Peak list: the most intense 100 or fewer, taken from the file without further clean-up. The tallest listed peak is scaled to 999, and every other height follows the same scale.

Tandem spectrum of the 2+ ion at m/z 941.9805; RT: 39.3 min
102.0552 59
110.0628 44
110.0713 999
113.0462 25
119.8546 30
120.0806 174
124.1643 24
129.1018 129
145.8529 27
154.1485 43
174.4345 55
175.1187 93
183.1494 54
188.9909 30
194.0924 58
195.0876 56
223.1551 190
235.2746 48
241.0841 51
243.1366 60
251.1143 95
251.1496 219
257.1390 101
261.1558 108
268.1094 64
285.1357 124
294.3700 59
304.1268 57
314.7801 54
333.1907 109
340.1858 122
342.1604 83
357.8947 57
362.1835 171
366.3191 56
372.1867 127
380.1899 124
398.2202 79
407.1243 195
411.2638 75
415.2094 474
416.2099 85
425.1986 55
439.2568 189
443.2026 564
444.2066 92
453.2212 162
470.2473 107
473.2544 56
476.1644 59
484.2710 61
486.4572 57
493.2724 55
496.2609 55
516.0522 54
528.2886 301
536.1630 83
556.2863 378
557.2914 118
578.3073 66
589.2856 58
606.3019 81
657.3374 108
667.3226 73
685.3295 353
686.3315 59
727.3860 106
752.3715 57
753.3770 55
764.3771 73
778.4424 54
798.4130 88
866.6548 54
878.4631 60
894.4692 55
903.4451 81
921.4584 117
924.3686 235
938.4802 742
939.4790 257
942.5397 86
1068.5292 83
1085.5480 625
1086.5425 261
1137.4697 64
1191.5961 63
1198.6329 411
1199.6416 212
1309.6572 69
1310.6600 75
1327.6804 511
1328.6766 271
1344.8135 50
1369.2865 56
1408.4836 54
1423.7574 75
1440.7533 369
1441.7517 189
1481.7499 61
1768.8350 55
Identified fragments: y1 = 175.1187 | y3 = 333.1907 | y4 = 470.2473 | y7 = 727.3860 | y9 = 938.4802 | y10 = 1085.5480 | y11 = 1198.6329 | y12 = 1327.6804 | y13 = 1440.7533 | b4 = 443.2026 | b5 = 556.2863 | b6 = 685.3295 | b7 = 798.4130 | y4-NH3 = 453.2212 | y9-NH3 = 921.4584 | y10-NH3 = 1068.5292 | y12-H2O = 1309.6572 | y12-NH3 = 1310.6600 | b4-H2O = 425.1986 | b6-H2O = 667.3226 | a4 = 415.2094 | a5 = 528.2886 | a6 = 657.3374 | internal HG = 195.0876 | internal HL-CO = 223.1551 | internal HL = 251.1496 | internal FH-CO = 257.1390 | internal FH = 285.1357 | internal HLE-H2O = 362.1835 | internal NGTV = 372.1867 | internal HLE = 380.1899 | internal FHL = 398.2202 | internal PNGTVH = 606.3019 | immonium E = 102.0552 | immonium H = 110.0713 | immonium F = 120.0806 | a4 M+1 = 416.2099 | b4 M+1 = 444.2066 | b5 M+1 = 557.2914 | b6 M+1 = 686.3315 | y9 M+1 = 939.4790 | y10 M+1 = 1086.5425 | y11 M+1 = 1199.6416 | y12 M+1 = 1328.6766 | y13 M+1 = 1441.7517
Candidate peptides:
- TGFHLEIFPNGTVHGTR - 99%
Molecular formula: C85H127N25O24 | Precursor error: -1.1 ppm | Explained intensity: 73%

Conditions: Recorded for this sample: run type: standard. The peptide ions were fragmented by HCD. Source: synthetic peptides.